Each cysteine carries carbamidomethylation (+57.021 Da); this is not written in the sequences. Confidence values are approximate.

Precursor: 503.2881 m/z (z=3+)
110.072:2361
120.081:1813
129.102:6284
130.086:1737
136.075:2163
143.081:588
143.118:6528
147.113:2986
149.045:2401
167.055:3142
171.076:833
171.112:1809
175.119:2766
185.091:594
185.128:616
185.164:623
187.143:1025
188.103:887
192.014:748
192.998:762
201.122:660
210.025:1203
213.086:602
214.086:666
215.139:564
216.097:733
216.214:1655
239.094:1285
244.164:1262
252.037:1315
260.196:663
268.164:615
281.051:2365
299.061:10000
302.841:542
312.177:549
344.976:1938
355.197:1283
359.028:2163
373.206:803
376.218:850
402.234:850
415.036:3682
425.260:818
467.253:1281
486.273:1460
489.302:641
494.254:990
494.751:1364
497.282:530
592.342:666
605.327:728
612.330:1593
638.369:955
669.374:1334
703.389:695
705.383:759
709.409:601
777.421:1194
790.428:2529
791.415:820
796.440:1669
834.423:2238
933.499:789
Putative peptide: GLKYIHSANVLHR (99%)
Formula: C68H110N22O17 | Monoisotopic mass: 1506.8419 Da | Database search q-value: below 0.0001 | Residues the ladder does not order: G1-L2, Y4-I5, N9-V10
Assigned peaks: 175.12: y1, 312.18: y2, 425.26: y3, 638.37: y5, 709.41: y6, 796.44: y7, 933.50: y8, 467.25: y8++, 605.33: y10++, 669.37: y11++, 171.11: b2, 143.12: a2, 497.28: precursor-H2O+++, 110.07: immonium H, 136.08: immonium Y

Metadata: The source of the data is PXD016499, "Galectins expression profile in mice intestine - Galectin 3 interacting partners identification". Organism: Mus musculus. Experimental condition: strain: C57BL/6; material: jejunum enterocytes. The sample was digested using trypsin. The peptide ions were fragmented by HCD.